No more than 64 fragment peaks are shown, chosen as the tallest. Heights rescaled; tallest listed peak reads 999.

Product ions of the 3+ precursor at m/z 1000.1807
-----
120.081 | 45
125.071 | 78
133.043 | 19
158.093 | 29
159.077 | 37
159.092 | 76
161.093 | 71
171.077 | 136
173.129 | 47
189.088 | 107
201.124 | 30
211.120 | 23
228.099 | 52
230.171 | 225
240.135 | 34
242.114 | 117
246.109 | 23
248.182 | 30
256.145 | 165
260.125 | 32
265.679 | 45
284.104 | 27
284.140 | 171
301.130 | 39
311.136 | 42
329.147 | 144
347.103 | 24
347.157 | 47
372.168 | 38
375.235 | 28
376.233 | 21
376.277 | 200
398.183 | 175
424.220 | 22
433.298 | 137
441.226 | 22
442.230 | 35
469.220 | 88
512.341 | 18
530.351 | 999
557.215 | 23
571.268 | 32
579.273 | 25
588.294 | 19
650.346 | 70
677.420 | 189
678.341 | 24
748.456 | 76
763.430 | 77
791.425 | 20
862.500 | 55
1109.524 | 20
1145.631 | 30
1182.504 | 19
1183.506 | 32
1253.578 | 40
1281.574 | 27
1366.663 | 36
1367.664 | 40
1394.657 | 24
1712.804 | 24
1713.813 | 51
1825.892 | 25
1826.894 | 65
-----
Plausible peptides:
1. TSASIGSLC(cam)ADARMYGVLPWNAFPGK(tmt) (prob. 90%)
Mods: carbamidomethylation on C9 and a TMT 6/10/11-plex tag on K26
Chemical formula: C131[13C]4H209N34[15N]O38S2
Precursor mass error: +5.3 ppm
Explained intensity: 78%
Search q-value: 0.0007
From protein: Myelin proteolipid protein (Plp1, P60202)
Protein's organism: Mus musculus
Residues whose order the peaks leave open: T1-S2, I5-L18, P19-W20
Peak assignments:
120.081	Imm-F
133.043	Imm-C(cam)
159.077	int(SA)
159.092	Imm-W
161.093	a2
171.077	b2-H2O
173.129	int(SI-CO)
189.088	b2
201.124	int(SI)
228.099	int(SAS-H2O)
230.171	tag ion
242.114	b3-H2O
246.109	int(SAS)
256.145	int(PW-CO)
260.125	b3
265.679	y3(2+)
284.140	int(PW)
301.130	int(WN)
329.147	b4-H2O
347.103	int(C(cam)AD)
347.157	b4
372.168	int(WNA)
376.277	y1
398.183	int(PWN)
433.298	y2
442.230	b5-H2O
469.220	int(PWNA)
512.341	y3-H2O
530.351	y3
677.420	y4
748.456	y5
862.500	y6
1145.631	y8

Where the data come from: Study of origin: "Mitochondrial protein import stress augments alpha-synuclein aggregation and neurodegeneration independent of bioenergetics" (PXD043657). The biological source of the sample is Mus musculus. The proteins had been digested by trypsin. Instrument for these spectra: Orbitrap Fusion Lumos.